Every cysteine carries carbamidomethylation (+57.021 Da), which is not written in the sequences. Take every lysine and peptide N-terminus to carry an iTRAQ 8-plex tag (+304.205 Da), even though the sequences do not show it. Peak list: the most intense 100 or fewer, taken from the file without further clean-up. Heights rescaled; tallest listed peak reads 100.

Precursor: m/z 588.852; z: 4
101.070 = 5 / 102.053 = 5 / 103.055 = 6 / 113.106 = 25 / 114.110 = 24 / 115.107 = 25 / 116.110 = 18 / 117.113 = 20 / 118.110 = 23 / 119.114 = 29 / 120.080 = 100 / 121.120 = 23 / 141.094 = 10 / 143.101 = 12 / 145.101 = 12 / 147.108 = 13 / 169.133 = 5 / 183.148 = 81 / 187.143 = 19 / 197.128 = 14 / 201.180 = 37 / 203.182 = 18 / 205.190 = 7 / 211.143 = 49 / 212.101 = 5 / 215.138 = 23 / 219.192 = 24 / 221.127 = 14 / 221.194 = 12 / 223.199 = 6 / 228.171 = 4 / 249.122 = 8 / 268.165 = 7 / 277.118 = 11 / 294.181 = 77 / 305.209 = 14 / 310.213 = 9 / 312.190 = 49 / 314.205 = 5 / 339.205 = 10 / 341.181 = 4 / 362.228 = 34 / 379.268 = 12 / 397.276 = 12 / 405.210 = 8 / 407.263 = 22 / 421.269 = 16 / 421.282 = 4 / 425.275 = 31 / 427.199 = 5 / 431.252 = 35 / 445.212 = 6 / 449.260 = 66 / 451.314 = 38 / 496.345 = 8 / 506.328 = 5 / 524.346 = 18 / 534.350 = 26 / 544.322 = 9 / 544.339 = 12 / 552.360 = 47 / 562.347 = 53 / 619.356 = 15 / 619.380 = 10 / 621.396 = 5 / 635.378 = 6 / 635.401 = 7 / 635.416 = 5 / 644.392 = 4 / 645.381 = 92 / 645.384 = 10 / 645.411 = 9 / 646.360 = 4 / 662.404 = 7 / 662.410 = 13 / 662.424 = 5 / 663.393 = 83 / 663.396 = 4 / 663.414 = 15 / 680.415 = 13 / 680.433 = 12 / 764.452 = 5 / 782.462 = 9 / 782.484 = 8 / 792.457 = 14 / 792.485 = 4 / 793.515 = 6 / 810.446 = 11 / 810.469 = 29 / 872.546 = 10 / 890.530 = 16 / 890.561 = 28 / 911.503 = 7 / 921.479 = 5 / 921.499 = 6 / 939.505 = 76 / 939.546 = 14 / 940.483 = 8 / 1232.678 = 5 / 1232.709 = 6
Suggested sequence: GSLTFEPLTLVPIQTK [99%]
Modifications: only the fixed ones
Chemical formula: C95[13C]14H182N24[15N]2O30
Protein match: Xaa-Pro aminopeptidase 1 (Xpnpep1, Q6P1B1)
Position in protein: 555-570
Measured neutral mass: 2351.379 Da
Annotation: 451.31 y1 | 552.36 y2 | 680.43 y3 | 793.52 y4 | 890.56 y5 | 362.23 b1 | 449.26 b2 | 562.35 b3 | 663.40 b4 | 810.47 b5 | 939.51 b6 | 662.41 y3-H2O | 872.55 y5-H2O | 431.25 b2-H2O | 544.34 b3-H2O | 645.38 b4-H2O | 792.46 b5-H2O | 921.50 b6-H2O | 1232.68 b9-H2O | 421.27 a2 | 534.35 a3 | 635.40 a4 | 294.18 PLT-H2O internal | 310.21 LVP internal | 312.19 PLT internal | 314.21 TLV internal | 425.28 PLTL internal | 524.35 PLTLV internal | 621.40 PLTLVP internal | 101.07 Imm-Q | 102.05 Imm-E | 305.21 intact tag | 113.11 reporter | 114.11 reporter | 115.11 reporter | 116.11 reporter | 117.11 reporter | 118.11 reporter | 119.11 reporter | 121.12 reporter

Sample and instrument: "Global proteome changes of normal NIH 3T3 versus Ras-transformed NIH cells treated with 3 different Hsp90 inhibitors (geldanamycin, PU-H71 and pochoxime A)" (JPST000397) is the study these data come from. The sample was taken from Mus musculus. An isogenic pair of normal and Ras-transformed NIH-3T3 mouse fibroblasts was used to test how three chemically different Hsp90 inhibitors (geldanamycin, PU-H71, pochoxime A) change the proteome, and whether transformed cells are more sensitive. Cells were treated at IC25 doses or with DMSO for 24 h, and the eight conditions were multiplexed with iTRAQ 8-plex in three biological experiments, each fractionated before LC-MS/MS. Recorded for this sample: material: cultured fibroblast cells; time: 24 h treatment; medium: DMEM with 10% fetal bovine serum; mixed in run: normal NIH-3T3 and Ras-transformed NIH-3T3 cells treated with vehicle (DMSO), geldanamycin, PU-H71 or pochoxime A. The peptides result from digestion with trypsin. For these measurements the instrument was TripleTOF 5600.